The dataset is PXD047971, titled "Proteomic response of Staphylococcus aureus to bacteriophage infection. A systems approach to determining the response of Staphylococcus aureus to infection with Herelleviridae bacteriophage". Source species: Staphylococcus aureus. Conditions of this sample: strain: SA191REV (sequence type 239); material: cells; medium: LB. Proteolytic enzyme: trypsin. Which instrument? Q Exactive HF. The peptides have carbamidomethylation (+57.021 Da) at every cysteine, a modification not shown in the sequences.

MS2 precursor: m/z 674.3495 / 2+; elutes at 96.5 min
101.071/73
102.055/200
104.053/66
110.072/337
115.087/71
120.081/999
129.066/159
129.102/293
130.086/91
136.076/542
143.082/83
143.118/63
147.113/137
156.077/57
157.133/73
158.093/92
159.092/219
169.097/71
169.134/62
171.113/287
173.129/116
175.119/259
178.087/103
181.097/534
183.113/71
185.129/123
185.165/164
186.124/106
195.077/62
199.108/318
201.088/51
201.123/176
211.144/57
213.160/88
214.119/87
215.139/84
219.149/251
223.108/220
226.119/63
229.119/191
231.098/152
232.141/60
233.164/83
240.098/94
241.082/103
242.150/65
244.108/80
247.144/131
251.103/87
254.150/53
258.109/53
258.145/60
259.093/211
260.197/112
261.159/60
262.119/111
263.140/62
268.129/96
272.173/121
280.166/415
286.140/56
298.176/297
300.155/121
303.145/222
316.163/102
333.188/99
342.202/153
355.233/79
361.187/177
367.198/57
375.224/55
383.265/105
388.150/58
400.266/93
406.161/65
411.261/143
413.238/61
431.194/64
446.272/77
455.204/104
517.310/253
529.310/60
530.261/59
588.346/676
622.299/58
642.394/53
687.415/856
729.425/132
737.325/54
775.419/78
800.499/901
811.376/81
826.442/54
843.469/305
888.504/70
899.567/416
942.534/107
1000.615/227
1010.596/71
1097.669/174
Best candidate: EEFVNSLEKPR
Certainty: secure, 99%
Monoisotopic mass: 1346.6830 Da
Explained intensity: 19%
Bond coverage: 9 of 10
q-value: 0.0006
Protein match: 6-phosphogluconate dehydrogenase, decarboxylating (gnd, Q931R3)
Residues: 57-67
Species: Staphylococcus aureus
Peak assignments: y1 175.12 | y2 272.17 | y3 400.27 | y4 529.31 | y5 642.39 | y6 729.43 | y7 843.47 | y8 942.53 | b2 259.09 | b3 406.16 | y1-NH3 158.09 | y7-NH3 826.44 | b2-H2O 241.08 | b3-H2O 388.15 | a1 102.06 | a2 231.10 | immonium F 120.08